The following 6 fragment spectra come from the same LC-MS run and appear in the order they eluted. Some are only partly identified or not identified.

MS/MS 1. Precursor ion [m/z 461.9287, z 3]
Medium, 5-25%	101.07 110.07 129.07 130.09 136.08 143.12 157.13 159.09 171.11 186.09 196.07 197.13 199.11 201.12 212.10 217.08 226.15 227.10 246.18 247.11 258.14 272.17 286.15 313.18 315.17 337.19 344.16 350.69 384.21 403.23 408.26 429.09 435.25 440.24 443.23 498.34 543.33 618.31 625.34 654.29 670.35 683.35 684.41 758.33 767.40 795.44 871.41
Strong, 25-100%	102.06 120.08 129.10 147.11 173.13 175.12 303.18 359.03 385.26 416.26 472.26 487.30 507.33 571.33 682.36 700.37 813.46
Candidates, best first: {"KPM[+15.9949]VVLGSS[-18.0106]ALQR": "40%", "KPM[+15.9949]VVLGS[-18.0106]SALQR": "40%", "another sequence or form": "20%"}
The fragments leave the site open.
Ions assigned (first sequence):
y1	175.12
y2	303.18
y3	416.26
y4	487.30
y7	700.37
y7++	350.69
y8	813.46
b2	226.15
b4	472.26
b5	571.33
b6	684.41
y2-NH3	286.15
y6-H2O	625.34
y6-H2O++	313.18
y7-H2O	682.36
y7-NH3	683.35
y8-H2O	795.44
b4-CH4SO	408.26
b5-CH4SO	507.33
b9-H2O++	440.24
a5	543.33
internal LGS	258.14
internal PM[+15.9949]V	344.16
internal PM[+15.9949]VV	443.23
immonium Q	101.07

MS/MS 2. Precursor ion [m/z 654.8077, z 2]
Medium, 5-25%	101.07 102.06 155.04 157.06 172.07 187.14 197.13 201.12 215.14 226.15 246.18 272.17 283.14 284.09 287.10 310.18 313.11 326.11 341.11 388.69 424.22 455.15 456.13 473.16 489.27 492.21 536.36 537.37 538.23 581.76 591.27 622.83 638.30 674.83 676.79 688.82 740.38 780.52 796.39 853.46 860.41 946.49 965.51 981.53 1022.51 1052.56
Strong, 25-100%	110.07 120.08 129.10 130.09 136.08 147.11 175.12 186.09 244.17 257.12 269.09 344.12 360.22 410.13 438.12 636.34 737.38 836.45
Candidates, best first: {"[+27.9949]-SGNGEVTFENVK": "80%", "S[+27.9949]GNGEVTFENVK": "10%"}
The fragments leave the site open.
Ions assigned (first sequence):
y1	147.11
y2	246.18
y3	360.22
y4	489.27
y5	636.34
y6	737.38
y7	836.45
y9	1022.51
b3	287.10
b4	344.12
b5	473.16
y1-H2O	129.10
y1-NH3	130.09
b2-H2O	155.04
b3-H2O	269.09
b4-H2O	326.11
b5-H2O	455.15
b5-NH3	456.13
internal GN	172.07
internal VT	201.12
internal TFEN	492.21
immonium E	102.06
immonium F	120.08

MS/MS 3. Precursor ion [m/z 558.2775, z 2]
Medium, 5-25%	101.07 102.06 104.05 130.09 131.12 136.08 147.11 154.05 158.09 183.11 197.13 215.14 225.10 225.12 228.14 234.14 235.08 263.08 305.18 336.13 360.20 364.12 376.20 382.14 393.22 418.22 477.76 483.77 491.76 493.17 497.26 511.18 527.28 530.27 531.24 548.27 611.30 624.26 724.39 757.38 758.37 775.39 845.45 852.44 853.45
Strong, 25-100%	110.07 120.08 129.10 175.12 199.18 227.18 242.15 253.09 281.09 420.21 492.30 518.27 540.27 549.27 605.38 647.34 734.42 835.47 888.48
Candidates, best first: {"[+27.9949]-DHTEIVFAR": "85%", "another sequence or form": "15%"}
Mods: formylation on the N-terminus
Elemental formula: C49H74N14O16
Bonds covered: 6 of 8
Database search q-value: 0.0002
Order taken from the database: D1-H2, F7-A8
Ions assigned:
y1	175.12
y3	393.22
y4	492.30
y5	605.38
y6	734.42
y7	835.47
b2	281.09
b3	382.14
b4	511.18
b5	624.26
y1-NH3	158.09
y3-NH3	376.20
y8-H2O++	477.76
b2-H2O	263.08
b3-H2O	364.12
b4-H2O	493.17
a2	253.09
precursor-H2O++	549.27
immonium E	102.06
immonium H	110.07
immonium F	120.08

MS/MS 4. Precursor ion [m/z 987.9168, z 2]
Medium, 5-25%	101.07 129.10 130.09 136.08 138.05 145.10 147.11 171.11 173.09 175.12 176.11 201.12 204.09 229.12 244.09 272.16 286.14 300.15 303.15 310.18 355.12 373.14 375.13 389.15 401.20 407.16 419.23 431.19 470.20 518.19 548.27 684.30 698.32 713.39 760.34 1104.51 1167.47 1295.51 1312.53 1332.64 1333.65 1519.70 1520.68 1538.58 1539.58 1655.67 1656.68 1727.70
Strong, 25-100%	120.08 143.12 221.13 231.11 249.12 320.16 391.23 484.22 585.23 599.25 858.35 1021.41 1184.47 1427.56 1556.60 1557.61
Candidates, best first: {"FTAVEDQYYC[+57.0215]VDC[+71.0371]YK": "90%"}
Mods: carbamidomethylation on C10 and propionamide on C13
Elemental formula: C88H123N19O29S2
Bonds covered: 13 of 14
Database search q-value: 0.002
Order taken from the database: F1-T2
Ions assigned:
y1	147.11
y2	310.18
y3	484.22
y4	599.25
y5	698.32
y6	858.35
y7	1021.41
y8	1184.47
y9	1312.53
y10	1427.56
y11	1556.60
y12	1655.67
b2	249.12
b3	320.16
b4	419.23
b5	548.27
y1-H2O	129.10
y1-NH3	130.09
y9-NH3	1295.51
y11-H2O	1538.58
y11-NH3	1539.58
b2-H2O	231.11
a2	221.13
a4	391.23
internal AV-CO	143.12
internal TA-CO	145.10
internal AV	171.11
internal TA	173.09
internal VE-CO	201.12
internal VE	229.12
internal DQ	244.09
internal TAV	272.16
internal AVE	300.15
internal EDQ-H2O	355.12
internal EDQ	373.14
internal C[+57.0215]VD	375.13
internal VDC[+71.0371]	389.15
internal TAVE	401.20
internal DQY	407.16
immonium Q	101.07
immonium F	120.08
immonium Y	136.08
y11 iso1	1557.61
y12 iso1	1656.68

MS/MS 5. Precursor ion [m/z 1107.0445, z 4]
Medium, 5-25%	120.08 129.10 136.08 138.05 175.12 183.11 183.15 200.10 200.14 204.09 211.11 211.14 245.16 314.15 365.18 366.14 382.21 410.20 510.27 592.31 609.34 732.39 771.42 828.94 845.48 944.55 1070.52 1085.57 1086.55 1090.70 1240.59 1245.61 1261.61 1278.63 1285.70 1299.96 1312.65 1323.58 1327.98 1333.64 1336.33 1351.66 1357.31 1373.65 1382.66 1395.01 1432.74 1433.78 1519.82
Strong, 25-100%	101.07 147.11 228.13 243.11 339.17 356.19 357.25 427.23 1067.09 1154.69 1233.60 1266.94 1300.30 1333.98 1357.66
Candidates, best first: {"LNQATVTSNRPGLFYGQC[+57.0215]SEIC[+71.0371]GSNHSFMPIVLEM[+15.9949]VPLK": "30%", "another sequence or form": "70%"}
Ions assigned:
y1	147.11
y3	357.25
y6	732.39
y7	845.48
y8	944.55
y10	1154.69
y13	1519.82
y14++	828.94
y33+++	1266.94
y34+++	1299.96
y35+++	1333.64
y36+++	1357.31
b2	228.13
b3	356.19
b4	427.23
b10	1085.57
y1-H2O	129.10
y24-NH3++	1373.65
b2-NH3	211.11
b3-NH3	339.17
b4-NH3	410.20
b5-H2O	510.27
b6-H2O	609.34
a2	200.14
internal PI-CO	183.15
internal QA	200.10
internal PI	211.14
internal NQ	243.11
internal NQA	314.15
immonium Q	101.07
immonium F	120.08
immonium Y	136.08
y35+++ iso1	1333.98

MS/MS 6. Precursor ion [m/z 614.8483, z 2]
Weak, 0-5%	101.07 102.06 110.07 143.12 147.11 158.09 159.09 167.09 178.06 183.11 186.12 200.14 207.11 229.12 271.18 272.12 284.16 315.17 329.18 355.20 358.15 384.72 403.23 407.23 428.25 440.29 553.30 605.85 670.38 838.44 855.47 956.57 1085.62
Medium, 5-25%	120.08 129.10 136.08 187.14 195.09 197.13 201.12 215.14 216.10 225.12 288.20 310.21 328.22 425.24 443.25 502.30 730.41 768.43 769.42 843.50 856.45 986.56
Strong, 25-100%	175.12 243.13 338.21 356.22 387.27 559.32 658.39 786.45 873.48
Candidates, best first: {"[+27.9949]-ITLSQVGDVLR": "85%", "another sequence or form": "15%"}
Mods: formylation on the N-terminus
Elemental formula: C53H93N15O18
Bonds covered: 9 of 10
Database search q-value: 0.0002
Order taken from the database: I1-T2
Ions assigned:
y1	175.12
y2	288.20
y3	387.27
y4	502.30
y5	559.32
y6	658.39
y7	786.45
y8	873.48
y9	986.56
b2	243.13
b3	356.22
b4	443.25
b6	670.38
y1-NH3	158.09
y2-NH3	271.18
y7-H2O	768.43
y7-NH3	769.42
y7-H2O++	384.72
y8-H2O	855.47
y8-NH3	856.45
b2-H2O	225.12
b3-H2O	338.21
b4-H2O	425.24
b5-H2O	553.30
a2	215.14
a3	328.22
precursor-H2O++	605.85
internal LS-H2O	183.11
internal LS	201.12
internal SQ	216.10
internal VGD	272.12
internal SQV	315.17
internal LSQ	329.18
internal LSQV	428.25
immonium Q	101.07

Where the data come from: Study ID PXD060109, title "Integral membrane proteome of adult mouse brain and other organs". Organism of origin: Mus musculus. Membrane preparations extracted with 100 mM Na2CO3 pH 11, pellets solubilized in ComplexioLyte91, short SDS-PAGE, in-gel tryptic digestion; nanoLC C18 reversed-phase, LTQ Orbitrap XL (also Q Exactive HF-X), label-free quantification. The sample: genotype: wild type; material: skeletal muscle; extract: integral membrane fraction (carbonate-extracted); time: adult. Digest: trypsin.